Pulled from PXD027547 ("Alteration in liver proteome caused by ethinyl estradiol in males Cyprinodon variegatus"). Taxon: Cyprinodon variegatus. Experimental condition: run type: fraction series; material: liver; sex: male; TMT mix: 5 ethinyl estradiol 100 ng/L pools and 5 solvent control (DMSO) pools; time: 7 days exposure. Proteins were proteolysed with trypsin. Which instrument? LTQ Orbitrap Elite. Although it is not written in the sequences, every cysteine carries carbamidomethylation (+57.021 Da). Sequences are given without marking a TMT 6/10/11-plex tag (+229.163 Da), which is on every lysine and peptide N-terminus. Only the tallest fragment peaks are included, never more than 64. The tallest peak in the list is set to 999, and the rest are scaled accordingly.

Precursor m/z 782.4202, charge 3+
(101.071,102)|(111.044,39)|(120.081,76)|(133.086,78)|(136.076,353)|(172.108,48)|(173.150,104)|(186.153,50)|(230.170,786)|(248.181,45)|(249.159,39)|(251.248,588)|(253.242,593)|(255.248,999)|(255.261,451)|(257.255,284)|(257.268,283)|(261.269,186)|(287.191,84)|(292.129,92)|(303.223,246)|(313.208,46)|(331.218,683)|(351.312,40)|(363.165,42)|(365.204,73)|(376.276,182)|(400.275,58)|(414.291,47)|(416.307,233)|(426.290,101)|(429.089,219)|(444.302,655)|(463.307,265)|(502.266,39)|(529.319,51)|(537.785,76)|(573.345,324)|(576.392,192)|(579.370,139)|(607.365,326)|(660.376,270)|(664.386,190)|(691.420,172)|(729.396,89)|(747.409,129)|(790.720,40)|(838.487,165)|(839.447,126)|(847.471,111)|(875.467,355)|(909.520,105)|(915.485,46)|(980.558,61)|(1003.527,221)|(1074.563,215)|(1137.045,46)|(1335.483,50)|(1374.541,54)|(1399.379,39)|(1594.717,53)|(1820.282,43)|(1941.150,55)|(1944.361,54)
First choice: TIESSQQAYQAAFDISK (0.99)
Modifications: only the fixed ones; Molecular formula: C98[13C]8H167N23[15N]2O34; Theoretical neutral mass: 2344.2316 Da; Explained intensity: 52%; Bonds covered: 15 of 16; Organism: Cyprinodon variegatus; Residues whose order the peaks leave open: Y9-Q10
Matched peaks: 101.07 [imm Q], 120.08 [imm F], 136.08 [imm Y], 230.17 [intact tag], 292.13 [int(YQ)], 303.22 [a1], 331.22 [b1], 363.17 [int(QAY)], 376.28 [y1], 416.31 [a2], 426.29 [b2-H2O], 444.30 [b2], 463.31 [y2], 573.35 [b3], 576.39 [y3], 660.38 [b4], 691.42 [y4], 729.40 [b5-H2O], 747.41 [b5], 838.49 [y5], 847.47 [a6], 875.47 [b6], 909.52 [y6], 980.56 [y7], 1003.53 [b7], 1074.56 [b8]